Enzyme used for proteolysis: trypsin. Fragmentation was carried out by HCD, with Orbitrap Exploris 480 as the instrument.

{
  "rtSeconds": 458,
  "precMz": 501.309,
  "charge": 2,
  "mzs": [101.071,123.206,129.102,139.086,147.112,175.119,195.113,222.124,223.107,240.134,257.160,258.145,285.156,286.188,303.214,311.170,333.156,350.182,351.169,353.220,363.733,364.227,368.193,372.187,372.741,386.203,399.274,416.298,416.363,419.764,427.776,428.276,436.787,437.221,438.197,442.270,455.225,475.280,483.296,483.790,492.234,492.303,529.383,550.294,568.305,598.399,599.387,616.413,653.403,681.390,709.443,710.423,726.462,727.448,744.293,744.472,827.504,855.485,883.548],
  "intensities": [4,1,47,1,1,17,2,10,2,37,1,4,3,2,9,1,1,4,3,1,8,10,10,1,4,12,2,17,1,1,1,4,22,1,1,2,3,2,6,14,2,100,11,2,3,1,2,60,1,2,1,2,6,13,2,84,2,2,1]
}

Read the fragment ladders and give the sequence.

The uncharged mass of the precursor at m/z 501.309 (2+) is 1000.603 Da.

Reading from the C-terminal end, the y series starts at water plus a proton (19.018):
y1 175.119: +156.101 = R
y2 303.214: +128.095 = K
y3 416.298: +113.084 = L/I
y4 529.383: +113.085 = L/I
y5 616.413: +87.030 = S
y6 744.472: +128.059 = Q
What remains between the final y ion and the whole peptide (MH+)? 257.14 = a gap (could be E + K, or R + T, in either order)

Here is the b series, read from the N-terminus and starting from a proton (1.007):
b2 258.145: +257.138 = a gap (could be E + K, or R + T, in either order)
b3 386.203: +128.058 = Q
b? 827.504: +441.301 = unidentified residues
Delta (MH+ - H2O - last b): 156.10 = R

So far the sequence reads <257.138>QSLLKR, with masses in place of the unread parts. I and L are not distinguished.

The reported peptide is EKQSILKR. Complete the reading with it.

- EK: calculated 257.138, observed 257.138
Its calculated mass is 1000.603 Da, and the precursor gives 1000.603.

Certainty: 0.99
Fragment matches:
| m/z | ion |
|---|---|
| 175.119 | y1 |
| 303.214 | y2 |
| 416.298 | y3 |
| 529.383 | y4 |
| 616.413 | y5 |
| 744.472 | y6 |
| 372.741 | y6^2 |
| 436.787 | y7^2 |
| 258.145 | b2 |
| 386.203 | b3 |
| 827.504 | b7 |
| 286.188 | y2-NH3 |
| 399.274 | y3-NH3 |
| 598.399 | y5-H2O |
| 599.387 | y5-NH3 |
| 726.462 | y6-H2O |
| 727.448 | y6-NH3 |
| 363.733 | y6-H2O^2 |
| 364.227 | y6-NH3^2 |
| 428.276 | y7-NH3^2 |
| 240.134 | b2-H2O |
| 368.193 | b3-H2O |
| 455.225 | b4-H2O |
| 568.305 | b5-H2O |
| 681.390 | b6-H2O |
| 492.303 | precursor-H2O^2 |
| 257.160 | internal KQ |
| 101.071 | imm(Q) |